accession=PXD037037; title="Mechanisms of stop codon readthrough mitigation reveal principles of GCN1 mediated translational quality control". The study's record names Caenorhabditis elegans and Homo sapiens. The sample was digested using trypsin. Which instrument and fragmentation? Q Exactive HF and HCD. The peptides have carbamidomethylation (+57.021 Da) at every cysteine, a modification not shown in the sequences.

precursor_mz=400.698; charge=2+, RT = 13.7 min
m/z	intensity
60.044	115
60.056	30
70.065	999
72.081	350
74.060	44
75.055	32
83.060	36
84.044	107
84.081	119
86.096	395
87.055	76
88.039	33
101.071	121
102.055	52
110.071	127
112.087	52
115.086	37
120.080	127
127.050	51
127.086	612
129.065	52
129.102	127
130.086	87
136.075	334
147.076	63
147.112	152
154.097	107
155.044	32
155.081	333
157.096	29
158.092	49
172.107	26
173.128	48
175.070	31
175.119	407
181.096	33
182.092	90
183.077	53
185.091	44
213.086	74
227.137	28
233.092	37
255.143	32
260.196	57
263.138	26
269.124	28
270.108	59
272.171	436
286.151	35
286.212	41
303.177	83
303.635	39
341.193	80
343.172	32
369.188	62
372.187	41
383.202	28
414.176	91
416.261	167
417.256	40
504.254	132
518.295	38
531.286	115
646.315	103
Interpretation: GPDDLQR (confident)
Mods: none
Calculated mass: 799.3824 Da
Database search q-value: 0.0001
Taxon: Homo sapiens
Residues whose order the peaks leave open: none
Annotated peaks:
175.119  y1
303.177  y2
416.261  y3
531.286  y4
646.315  y5
372.187  y6 2+
155.081  b2
270.108  b3
158.092  y1-NH3
286.151  y2-NH3
127.086  a2
185.091  internal PD-CO
213.086  internal PD
70.065  immonium P
84.044  immonium Q-NH3
86.096  immonium L/I
88.039  immonium D
101.071  immonium Q
112.087  immonium R-NH3